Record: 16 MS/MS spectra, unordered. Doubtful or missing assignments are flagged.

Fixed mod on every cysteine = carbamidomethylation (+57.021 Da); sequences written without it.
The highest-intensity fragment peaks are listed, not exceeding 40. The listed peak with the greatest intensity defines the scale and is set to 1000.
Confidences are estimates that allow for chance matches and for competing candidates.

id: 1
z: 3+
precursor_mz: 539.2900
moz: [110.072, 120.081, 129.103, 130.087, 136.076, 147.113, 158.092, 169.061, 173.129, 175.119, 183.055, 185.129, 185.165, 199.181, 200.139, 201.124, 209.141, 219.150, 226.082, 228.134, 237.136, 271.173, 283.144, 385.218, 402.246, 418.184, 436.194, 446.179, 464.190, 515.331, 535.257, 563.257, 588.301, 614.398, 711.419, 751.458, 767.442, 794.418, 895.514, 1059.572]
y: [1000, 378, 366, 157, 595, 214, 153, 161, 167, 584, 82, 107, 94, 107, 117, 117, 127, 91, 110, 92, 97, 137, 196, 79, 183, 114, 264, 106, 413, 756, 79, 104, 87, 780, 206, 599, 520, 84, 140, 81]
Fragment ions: -
Peptide call: not identified

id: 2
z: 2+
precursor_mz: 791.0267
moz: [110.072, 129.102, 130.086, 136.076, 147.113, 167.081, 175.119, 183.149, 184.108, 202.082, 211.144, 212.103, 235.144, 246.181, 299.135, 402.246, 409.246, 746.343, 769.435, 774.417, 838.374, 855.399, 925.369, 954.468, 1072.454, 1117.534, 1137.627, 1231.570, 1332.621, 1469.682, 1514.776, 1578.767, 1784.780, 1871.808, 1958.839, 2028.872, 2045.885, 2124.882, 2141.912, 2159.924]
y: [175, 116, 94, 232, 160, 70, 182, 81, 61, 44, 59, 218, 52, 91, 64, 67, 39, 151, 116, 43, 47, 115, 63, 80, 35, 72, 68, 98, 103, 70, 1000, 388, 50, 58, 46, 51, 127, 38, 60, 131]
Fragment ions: -
Peptide call: unidentified

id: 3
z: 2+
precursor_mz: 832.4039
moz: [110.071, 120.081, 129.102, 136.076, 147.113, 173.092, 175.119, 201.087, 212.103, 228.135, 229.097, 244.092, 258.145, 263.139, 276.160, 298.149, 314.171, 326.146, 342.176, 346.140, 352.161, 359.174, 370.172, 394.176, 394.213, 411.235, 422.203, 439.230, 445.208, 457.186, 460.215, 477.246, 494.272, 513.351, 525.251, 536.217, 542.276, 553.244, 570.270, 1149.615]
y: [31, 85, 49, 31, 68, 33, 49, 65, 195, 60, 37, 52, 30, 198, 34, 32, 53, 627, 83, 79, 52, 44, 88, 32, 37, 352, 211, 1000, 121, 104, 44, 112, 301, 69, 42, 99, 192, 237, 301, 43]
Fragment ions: -
Peptide call: unidentified

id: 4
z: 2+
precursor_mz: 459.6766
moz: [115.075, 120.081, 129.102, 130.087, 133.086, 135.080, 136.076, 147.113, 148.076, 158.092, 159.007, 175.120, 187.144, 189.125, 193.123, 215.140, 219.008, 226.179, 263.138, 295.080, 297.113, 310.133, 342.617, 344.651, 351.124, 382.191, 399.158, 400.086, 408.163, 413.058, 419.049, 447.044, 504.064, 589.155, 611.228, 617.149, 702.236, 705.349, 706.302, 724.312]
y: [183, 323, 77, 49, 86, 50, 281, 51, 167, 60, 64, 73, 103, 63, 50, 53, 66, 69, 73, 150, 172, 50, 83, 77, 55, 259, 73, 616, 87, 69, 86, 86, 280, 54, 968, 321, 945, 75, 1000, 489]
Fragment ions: -
Peptide call: unassigned

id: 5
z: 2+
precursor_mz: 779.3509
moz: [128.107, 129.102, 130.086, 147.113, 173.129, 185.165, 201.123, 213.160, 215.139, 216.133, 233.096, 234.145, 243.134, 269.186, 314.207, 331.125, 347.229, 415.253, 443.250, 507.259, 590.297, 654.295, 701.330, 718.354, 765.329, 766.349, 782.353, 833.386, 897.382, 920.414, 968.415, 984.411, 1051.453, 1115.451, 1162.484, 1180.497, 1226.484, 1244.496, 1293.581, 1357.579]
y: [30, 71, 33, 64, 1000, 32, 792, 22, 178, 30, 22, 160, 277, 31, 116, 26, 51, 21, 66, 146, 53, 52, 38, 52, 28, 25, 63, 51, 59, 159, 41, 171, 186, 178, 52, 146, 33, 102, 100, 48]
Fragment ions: -
Peptide call: unassigned

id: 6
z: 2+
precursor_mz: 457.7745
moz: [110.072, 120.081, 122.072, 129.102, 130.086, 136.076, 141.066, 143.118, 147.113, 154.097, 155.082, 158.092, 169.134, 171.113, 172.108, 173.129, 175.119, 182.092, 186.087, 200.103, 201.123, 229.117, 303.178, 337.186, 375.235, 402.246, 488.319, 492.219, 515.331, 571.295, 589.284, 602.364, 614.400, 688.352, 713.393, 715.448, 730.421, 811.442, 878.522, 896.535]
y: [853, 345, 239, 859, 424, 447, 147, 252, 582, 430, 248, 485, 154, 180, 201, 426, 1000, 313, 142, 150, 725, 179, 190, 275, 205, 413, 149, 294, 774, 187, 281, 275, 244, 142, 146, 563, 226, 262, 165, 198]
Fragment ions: 175.12 -> y1; 303.18 -> y2; 402.25 -> y3; 515.33 -> y4; 614.40 -> y5; 715.45 -> y6; 200.10 -> b2; 158.09 -> y1-17; 182.09 -> b2-18; 172.11 -> a2
Peptide call: QATVLVQR (confidence 95%)

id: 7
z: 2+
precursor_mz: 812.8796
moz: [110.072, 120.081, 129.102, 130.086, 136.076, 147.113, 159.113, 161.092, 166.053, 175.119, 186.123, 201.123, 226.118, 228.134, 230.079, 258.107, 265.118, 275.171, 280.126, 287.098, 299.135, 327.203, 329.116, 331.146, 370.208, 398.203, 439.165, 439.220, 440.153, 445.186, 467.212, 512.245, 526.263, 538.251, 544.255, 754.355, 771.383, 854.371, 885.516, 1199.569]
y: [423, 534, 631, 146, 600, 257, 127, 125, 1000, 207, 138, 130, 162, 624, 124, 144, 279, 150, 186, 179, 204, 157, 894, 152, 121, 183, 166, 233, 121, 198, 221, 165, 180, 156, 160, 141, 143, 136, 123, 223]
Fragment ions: -
Peptide call: none found

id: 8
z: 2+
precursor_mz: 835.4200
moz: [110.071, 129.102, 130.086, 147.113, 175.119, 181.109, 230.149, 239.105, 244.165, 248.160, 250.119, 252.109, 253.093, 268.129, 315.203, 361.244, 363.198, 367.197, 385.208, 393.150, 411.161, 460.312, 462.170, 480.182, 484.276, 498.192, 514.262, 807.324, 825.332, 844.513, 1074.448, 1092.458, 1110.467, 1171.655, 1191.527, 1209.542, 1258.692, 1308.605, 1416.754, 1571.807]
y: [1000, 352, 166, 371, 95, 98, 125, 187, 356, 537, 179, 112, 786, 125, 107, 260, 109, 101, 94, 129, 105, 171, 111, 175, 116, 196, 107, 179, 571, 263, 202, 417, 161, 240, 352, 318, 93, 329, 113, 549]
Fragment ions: -
Peptide call: not identified

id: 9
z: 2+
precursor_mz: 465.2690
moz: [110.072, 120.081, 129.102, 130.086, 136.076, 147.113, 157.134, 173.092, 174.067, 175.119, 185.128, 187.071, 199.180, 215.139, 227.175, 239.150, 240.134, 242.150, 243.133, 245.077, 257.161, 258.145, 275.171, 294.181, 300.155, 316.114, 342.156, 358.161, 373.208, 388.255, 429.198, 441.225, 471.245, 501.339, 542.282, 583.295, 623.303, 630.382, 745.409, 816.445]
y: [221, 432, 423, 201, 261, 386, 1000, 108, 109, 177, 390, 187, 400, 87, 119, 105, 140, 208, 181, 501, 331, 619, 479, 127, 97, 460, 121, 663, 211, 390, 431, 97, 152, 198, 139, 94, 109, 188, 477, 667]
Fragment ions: 147.11 -> y1; 275.17 -> y2; 388.26 -> y3; 501.34 -> y4; 630.38 -> y5; 745.41 -> y6; 373.21 -> y6(2+); 816.45 -> y7; 185.13 -> b2; 300.16 -> b3; 429.20 -> b4; 542.28 -> b5; 129.10 -> y1-18; 130.09 -> y1-17; 257.16 -> y2-18; 258.15 -> y2-17; 157.13 -> a2; 187.07 -> AD internal; 199.18 -> LL-28 internal; 215.14 -> EL-28 internal; 227.18 -> LL internal; 242.15 -> LQ internal; 243.13 -> EL internal; 245.08 -> DE internal; 316.11 -> ADE internal; 358.16 -> DEL internal; 471.25 -> DELL internal
Peptide call: IADELLQK (confidence 99%)

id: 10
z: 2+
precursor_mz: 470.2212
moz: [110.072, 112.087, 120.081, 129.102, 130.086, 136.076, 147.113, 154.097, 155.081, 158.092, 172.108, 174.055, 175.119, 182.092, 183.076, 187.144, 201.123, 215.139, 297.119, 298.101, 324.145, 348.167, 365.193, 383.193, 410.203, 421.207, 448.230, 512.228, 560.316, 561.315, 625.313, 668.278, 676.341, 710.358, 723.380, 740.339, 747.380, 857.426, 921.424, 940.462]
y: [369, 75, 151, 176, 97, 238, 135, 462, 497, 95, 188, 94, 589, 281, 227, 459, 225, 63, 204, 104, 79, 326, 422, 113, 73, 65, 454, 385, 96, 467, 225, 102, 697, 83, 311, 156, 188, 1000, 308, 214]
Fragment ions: -
Peptide call: not identified

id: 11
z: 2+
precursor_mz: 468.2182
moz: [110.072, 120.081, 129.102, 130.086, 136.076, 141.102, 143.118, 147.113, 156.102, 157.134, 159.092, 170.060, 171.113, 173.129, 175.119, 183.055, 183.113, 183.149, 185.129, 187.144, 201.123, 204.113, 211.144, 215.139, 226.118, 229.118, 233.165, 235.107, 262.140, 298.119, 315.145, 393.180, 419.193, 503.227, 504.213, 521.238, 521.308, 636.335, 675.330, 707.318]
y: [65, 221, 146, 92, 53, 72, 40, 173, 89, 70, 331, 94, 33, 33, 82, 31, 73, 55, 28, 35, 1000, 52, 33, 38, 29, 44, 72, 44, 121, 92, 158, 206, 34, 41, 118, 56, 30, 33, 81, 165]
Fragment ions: 147.11 -> y1; 262.14 -> y2; 393.18 -> y3; 521.24 -> y4; 707.32 -> y5; 229.12 -> b2; 129.10 -> y1-18; 130.09 -> y1-17; 503.23 -> y4-18; 504.21 -> y4-17; 201.12 -> a2; 315.15 -> WQ internal; 159.09 -> imm. W
Peptide call: DIWQMDK (confidence 90%)

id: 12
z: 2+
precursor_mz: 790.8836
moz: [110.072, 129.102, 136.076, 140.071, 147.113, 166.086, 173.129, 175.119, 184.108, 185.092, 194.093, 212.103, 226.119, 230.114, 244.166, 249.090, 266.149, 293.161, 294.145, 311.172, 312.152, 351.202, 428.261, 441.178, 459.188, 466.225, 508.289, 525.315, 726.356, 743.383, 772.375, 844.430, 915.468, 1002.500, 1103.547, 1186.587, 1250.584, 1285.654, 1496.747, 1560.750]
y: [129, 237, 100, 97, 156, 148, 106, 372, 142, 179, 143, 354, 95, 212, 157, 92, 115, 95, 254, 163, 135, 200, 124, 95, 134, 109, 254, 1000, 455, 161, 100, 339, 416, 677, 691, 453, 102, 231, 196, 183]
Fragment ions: -
Peptide call: no peptide assigned

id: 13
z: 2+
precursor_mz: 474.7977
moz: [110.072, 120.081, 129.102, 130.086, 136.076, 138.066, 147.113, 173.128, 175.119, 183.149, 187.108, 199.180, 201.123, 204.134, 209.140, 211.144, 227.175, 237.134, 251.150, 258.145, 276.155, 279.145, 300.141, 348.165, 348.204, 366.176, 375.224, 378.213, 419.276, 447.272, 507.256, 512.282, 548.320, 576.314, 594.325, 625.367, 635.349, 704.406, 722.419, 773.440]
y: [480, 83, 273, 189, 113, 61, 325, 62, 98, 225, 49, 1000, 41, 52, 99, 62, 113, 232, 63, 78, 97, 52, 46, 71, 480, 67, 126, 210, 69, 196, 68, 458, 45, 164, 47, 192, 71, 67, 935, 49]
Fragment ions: 147.11 -> y1; 276.16 -> y2; 375.22 -> y3; 512.28 -> y4; 625.37 -> y5; 722.42 -> y6; 227.18 -> b2; 129.10 -> y1-18; 130.09 -> y1-17; 258.15 -> y2-18; 704.41 -> y6-18; 199.18 -> a2; 183.15 -> IP-28 internal; 209.14 -> HV-28 internal; 211.14 -> IP internal; 237.13 -> HV internal; 251.15 -> LH internal; 348.17 -> HVE-18 internal; 348.20 -> PLH internal; 366.18 -> HVE internal; 447.27 -> PLHV internal; 576.31 -> PLHVE internal; 110.07 -> imm. H
Peptide call: LIPLHVEK (confidence 98%)

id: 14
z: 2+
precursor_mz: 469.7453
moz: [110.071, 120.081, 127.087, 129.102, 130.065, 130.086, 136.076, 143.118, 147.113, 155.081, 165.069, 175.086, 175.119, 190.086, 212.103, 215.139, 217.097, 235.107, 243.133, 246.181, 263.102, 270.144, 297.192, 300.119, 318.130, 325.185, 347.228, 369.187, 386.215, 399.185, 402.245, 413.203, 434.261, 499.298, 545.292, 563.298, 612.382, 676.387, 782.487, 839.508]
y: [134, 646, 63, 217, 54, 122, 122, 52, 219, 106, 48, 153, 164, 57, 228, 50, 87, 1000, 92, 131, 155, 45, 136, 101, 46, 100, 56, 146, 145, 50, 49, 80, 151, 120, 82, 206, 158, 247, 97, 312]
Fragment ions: 147.11 -> y1; 246.18 -> y2; 347.23 -> y3; 434.26 -> y4; 563.30 -> y5; 676.39 -> y6; 263.10 -> b2; 129.10 -> y1-18; 130.09 -> y1-17; 545.29 -> y5-18; 235.11 -> a2; 215.14 -> IE-28 internal; 243.13 -> IE internal; 300.12 -> EST-18 internal; 318.13 -> EST internal; 120.08 -> imm. F
Peptide call: DFIESTVK (confidence 95%)

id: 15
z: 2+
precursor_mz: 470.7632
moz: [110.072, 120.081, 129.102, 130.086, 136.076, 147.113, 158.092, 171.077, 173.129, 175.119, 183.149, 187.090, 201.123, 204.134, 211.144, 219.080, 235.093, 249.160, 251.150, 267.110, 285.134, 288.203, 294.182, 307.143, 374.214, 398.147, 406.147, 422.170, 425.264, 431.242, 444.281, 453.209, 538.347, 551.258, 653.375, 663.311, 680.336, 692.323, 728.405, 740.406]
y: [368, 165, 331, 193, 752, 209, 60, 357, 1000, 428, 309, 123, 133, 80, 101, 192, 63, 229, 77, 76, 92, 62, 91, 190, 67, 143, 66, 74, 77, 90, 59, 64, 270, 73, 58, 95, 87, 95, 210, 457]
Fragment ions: 175.12 -> y1; 288.20 -> y2; 425.26 -> y3; 538.35 -> y4; 653.38 -> y5; 740.41 -> y6; 201.12 -> b2; 158.09 -> y1-17; 173.13 -> a2; 453.21 -> SDLH internal; 110.07 -> imm. H
Peptide call: SISDLHIR (confidence 95%)

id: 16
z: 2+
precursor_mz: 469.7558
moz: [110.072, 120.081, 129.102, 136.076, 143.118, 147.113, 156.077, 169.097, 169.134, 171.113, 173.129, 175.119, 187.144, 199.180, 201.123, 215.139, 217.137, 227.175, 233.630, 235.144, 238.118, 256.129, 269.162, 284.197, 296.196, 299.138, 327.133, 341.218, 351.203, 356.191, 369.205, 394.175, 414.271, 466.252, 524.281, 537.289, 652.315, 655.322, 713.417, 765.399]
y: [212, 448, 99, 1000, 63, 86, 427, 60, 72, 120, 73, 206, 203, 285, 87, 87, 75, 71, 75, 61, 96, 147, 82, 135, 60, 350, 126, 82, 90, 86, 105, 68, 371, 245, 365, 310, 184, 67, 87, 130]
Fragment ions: -
Peptide call: unidentified

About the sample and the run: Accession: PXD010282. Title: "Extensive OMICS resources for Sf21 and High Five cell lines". The study covers Spodoptera frugiperda and Trichoplusia ni. Digested with trypsin. Fragment peaks have been charge-reduced to 1+ wherever their charge could be determined.